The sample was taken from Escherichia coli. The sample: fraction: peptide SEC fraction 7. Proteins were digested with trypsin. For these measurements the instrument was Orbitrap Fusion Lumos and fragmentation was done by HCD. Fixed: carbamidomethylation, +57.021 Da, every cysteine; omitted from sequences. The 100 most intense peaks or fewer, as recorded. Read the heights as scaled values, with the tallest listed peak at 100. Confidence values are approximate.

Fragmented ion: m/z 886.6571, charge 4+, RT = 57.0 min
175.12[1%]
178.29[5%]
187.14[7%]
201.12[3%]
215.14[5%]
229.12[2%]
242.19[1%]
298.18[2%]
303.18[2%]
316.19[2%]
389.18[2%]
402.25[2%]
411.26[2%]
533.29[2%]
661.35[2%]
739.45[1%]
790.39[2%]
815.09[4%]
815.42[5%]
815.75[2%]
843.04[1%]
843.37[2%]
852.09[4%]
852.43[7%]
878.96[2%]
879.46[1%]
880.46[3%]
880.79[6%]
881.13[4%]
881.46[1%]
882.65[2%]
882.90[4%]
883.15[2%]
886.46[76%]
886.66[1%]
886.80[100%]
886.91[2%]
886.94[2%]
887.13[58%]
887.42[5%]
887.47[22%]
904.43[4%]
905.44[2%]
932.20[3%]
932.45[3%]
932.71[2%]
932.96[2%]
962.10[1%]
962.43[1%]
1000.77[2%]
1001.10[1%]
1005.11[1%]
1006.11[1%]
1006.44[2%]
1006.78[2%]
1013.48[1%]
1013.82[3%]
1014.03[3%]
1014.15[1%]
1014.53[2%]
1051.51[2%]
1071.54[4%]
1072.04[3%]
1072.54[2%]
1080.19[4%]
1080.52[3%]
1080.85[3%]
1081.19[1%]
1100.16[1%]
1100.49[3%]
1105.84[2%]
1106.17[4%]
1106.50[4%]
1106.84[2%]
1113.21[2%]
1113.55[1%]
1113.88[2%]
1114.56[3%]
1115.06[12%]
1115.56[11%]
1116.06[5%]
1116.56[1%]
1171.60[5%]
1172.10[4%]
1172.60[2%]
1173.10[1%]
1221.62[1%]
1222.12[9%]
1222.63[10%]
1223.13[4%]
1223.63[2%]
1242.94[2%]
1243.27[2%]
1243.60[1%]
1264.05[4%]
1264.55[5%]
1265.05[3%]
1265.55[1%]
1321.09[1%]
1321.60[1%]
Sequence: VESLVPAHCEGGSIDHFFENGDELNEQMVQR (confidence 90%)
Mods: only the fixed ones | Elemental formula: C150H227N43O53S2 | Matched intensity: 10% | Cleavages seen: 9 of 30 | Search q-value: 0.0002 | Protein's organism: Escherichia coli | Observed mass: 3542.599 Da | Residues whose order the peaks leave open: V1-E2, S3-E23
Ion assignments: b23(2+) iso1 1264.55; y29(3+) iso2 1106.50; y7 904.43; y29(3+) iso1 1106.17; b23(2+) 1264.05; b23(2+) iso2 1265.05; a2 201.12; b2 229.12; y29(3+) iso3 1106.84; y6 790.39; prec(4+) iso1 886.91; b23(3+) iso1 843.37; y29(3+) 1105.84; y5 661.35; y2 303.18; y4 533.29; y3 402.25; y7 iso1 905.44; y1 175.12; prec(4+) 886.66; b23(2+) iso3 1265.55; b23(3+) 843.04